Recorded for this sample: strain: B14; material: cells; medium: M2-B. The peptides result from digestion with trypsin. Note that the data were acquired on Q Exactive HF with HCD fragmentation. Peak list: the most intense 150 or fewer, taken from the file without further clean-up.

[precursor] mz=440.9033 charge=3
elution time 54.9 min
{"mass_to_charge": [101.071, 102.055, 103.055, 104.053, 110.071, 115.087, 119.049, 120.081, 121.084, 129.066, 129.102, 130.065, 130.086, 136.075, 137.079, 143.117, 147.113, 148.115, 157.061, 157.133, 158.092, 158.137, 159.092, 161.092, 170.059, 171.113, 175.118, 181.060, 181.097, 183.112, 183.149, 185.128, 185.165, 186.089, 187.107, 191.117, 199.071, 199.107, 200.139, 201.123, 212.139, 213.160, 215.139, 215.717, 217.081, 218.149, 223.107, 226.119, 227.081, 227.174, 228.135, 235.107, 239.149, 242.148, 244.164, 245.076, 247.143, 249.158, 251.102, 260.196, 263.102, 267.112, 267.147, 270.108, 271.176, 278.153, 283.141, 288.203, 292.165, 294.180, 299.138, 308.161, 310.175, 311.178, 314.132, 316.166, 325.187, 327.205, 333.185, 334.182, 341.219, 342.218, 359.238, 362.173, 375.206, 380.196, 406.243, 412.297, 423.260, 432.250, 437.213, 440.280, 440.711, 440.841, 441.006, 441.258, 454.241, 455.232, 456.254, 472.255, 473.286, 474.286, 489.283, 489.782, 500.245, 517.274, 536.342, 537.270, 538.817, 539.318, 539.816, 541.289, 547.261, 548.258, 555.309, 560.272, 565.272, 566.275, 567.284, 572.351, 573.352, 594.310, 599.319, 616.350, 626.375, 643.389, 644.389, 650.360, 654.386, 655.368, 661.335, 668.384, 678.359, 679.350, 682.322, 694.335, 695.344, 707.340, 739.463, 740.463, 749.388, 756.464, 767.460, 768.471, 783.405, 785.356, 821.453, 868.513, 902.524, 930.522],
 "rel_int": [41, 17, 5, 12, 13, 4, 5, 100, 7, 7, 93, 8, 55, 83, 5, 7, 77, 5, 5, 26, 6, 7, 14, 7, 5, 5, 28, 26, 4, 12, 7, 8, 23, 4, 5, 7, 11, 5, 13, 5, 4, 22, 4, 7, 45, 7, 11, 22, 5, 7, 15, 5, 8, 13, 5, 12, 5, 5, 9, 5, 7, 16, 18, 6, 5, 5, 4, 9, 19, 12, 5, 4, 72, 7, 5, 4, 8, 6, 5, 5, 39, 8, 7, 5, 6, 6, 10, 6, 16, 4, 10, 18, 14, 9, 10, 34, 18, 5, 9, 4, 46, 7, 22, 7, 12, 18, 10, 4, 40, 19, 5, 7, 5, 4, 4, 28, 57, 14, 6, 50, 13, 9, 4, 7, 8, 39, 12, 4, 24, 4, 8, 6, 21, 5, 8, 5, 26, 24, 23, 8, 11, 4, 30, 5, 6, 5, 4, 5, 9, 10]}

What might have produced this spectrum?
DEVRPGMLIYK (very strong, 99%)

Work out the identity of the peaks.
147.11 → y1
310.18 → y2
423.26 → y3
536.34 → y4
821.45 → y7
489.28 → y8++
538.82 → y9++
245.08 → b2
500.25 → b4
785.36 → b7
129.10 → y1-H2O
130.09 → y1-NH3
292.17 → y2-H2O
650.36 → y5-NH3
217.08 → a2
102.06 → E immonium
104.05 → M immonium
136.08 → Y immonium
137.08 → Y immonium iso1
148.12 → y1 iso1
311.18 → y2 iso1
489.78 → y8++ iso1
539.32 → y9++ iso1
539.82 → y9++ iso2